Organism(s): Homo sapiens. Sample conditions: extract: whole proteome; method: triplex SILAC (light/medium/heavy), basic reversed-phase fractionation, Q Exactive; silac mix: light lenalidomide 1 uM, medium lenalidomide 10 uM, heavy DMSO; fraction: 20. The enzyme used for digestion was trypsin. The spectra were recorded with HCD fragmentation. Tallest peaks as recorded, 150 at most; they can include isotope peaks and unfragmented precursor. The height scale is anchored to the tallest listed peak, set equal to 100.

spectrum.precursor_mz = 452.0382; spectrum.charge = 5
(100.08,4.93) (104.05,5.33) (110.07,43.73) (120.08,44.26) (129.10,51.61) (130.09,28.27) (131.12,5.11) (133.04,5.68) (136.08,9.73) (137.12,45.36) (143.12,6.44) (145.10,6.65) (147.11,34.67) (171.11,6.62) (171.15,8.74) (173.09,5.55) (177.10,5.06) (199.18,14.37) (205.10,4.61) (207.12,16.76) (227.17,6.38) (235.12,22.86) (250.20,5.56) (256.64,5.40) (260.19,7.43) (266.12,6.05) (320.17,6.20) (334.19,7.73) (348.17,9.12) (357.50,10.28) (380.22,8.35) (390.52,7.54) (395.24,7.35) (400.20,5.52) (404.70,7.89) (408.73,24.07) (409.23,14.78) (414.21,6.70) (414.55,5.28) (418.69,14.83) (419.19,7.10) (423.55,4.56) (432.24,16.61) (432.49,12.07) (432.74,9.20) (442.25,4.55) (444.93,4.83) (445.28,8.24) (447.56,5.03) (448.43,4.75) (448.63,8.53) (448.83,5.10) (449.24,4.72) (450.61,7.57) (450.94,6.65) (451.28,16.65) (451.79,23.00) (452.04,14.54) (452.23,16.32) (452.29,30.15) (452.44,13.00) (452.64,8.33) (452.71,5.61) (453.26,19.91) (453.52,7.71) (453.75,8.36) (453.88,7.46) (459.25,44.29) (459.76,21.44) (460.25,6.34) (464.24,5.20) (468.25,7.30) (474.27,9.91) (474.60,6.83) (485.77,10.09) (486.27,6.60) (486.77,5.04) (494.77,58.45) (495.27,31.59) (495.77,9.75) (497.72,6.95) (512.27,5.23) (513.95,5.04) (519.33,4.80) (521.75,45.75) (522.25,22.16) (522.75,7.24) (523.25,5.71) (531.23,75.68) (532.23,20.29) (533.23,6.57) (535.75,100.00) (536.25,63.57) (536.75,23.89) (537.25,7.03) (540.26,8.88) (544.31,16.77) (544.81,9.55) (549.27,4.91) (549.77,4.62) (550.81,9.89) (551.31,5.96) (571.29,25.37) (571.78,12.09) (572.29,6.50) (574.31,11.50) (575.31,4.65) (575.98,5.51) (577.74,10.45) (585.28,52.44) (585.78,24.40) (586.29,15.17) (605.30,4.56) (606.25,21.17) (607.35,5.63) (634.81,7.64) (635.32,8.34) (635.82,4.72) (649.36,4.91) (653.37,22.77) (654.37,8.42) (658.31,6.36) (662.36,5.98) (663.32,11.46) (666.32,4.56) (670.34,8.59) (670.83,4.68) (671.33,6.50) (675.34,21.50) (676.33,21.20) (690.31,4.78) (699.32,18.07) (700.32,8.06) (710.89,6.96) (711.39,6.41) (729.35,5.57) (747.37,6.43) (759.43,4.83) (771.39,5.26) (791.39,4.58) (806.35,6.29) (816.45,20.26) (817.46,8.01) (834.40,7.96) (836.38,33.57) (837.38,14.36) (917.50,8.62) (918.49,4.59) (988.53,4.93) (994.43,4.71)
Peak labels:
y1	147.11
y2	260.19
y4	445.28
y5	574.31
y7	759.43
y7++	380.22
y8	816.45
y8++	408.73
y9	917.50
y9++	459.25
y10	988.53
y10++	494.77
y11++	544.31
y14++	710.89
y14+++	474.27
y17+++	575.98
b4	531.23
b4++	266.12
b6	699.32
b7	836.38
b7++	418.69
b9++	535.75
b9+++	357.50
b10++	585.28
b10+++	390.52
b11++	634.81
b11+++	423.55
b12++	670.34
b19+++	666.32
y1-H2O	129.10
y1-NH3	130.09
y10-H2O++	485.77
y13-H2O++	653.37
a6	671.33
precursor-H2O^5	448.43
precursor-NH3^5	448.63
precursor^5	452.04
internal VA-CO	143.12
internal AT-CO	145.10
internal VA	171.11
internal AT	173.09
internal HP-CO	207.12
internal HP	235.12
internal PHV	334.19
internal PAHPH	540.26
imm. M	104.05
imm. H	110.07
y8++ isotope	409.23
b7++ isotope	419.19
precursor-NH3^5 isotope	448.83
y9++ isotope	459.76
y9++ 2nd isotope	460.25
y14+++ isotope	474.60
y10-H2O++ isotope	486.27
y10-H2O++ 2nd isotope	486.77
y10++ isotope	495.27
y10++ 2nd isotope	495.77
b4 isotope	532.23
b9++ isotope	536.25
b9++ 2nd isotope	536.75
b9++ 3rd isotope	537.25
y11++ isotope	544.81
y5 isotope	575.31
b10++ isotope	585.78
b10++ 2nd isotope	586.29
b11++ isotope	635.32
b11++ 2nd isotope	635.82
b6 isotope	700.32
y14++ isotope	711.39
y8 isotope	817.46
b7 isotope	837.38
Possible identities:
- MRQDPAHPHVVATGGKENALK - 99%
Formula: C96H158N32O29S; Monoisotopic mass: 2255.1593 Da; Error: -2.1 ppm; Matched intensity: 60%; Taxon: Homo sapiens; Neutral mass: 2255.155 Da; Order not shown by the fragments: M1-D4, P5-A6, P8-H9, G15-K16, N18-A19